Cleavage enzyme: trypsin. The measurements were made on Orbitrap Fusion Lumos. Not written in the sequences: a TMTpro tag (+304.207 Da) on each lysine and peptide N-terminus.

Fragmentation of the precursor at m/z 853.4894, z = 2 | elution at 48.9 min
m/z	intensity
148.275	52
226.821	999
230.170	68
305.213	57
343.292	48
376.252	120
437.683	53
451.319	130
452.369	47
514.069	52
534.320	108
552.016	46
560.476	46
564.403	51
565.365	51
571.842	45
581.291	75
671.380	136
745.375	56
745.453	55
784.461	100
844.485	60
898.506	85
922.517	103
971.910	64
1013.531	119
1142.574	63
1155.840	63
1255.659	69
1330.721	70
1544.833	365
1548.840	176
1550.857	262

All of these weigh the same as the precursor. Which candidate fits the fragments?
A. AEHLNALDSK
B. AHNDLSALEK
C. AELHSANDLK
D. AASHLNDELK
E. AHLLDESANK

AASHLNDELK, labeled D. Matched b and y ions per candidate: 4 for A, 5 for B, 6 for C, 12 for D and 5 for E.

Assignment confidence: very strong
Annotated peaks: b4 (671.380), y1 (451.319), b1 (376.252), b7 (1013.531), b3 (534.320), y5 (922.517), b5 (784.461), b6 (898.506), y9 (1330.721), b9 (1255.659), b8 (1142.574), precursor-H2O 2+ (844.485), intact tag (305.213), y2 (564.403)